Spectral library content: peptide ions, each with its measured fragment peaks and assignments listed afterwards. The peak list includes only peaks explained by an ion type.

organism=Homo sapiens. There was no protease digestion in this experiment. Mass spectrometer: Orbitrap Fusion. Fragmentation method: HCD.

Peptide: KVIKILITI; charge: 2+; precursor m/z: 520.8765
84.081 73 imm(K-NH3)
86.096 100 imm(L/I)
101.107 4 a1
132.102 26 y1
215.139 13 y2-H2O
228.171 4 b2
233.150 43 y2
313.260 4 a3
323.244 4 b3-H2O
341.255 11 b3
355.271 11 IKI internal
454.339 9 VIKI internal
455.330 7 b8++
468.355 9 IKIL internal
469.352 6 b4
511.871 4 p-H2O++
512.365 9 p-NH3++
564.424 7 b5-H2O
582.435 9 b5
682.486 4 y6-H2O
695.518 12 b6
808.602 26 b7
813.580 10 y7
909.648 10 b8
912.649 8 y8
Match confidence: near certain

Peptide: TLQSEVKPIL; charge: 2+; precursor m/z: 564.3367
84.044 24 imm(E-H2O)
84.081 29 imm(K-NH3)
86.096 100 imm(L/I)
101.071 43 imm(Q)
102.055 7 imm(E)
132.102 26 y1
187.144 100 a2
215.139 28 b2
327.130 12 QSE-H2O internal
339.239 8 KPI internal
342.239 23 y3
343.198 12 b3
345.141 10 QSE internal
448.267 24 y8-H2O++
457.272 31 y8++
470.334 19 y4
555.334 7 p-H2O++
559.273 8 b5
569.403 17 y5
658.342 12 b6
698.444 8 y6
785.477 38 y7
896.511 12 y8-NH3
913.535 32 y8
996.571 9 b9
Match confidence: near certain

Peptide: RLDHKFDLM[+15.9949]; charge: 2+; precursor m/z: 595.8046
86.096 21 imm(L/I)
110.071 26 imm(H)
120.081 18 imm(F)
166.053 37 y1
279.137 25 y2
368.193 11 b3-NH3
385.220 100 b3
390.220 14 b6-H2O++
399.225 12 b6++
456.738 36 b7++
513.280 70 b8++
522.279 36 b4
563.804 53 p-CH4SO++
586.798 14 p-H2O++
650.375 24 b5
806.386 13 y6
912.470 35 b7
Match confidence: near certain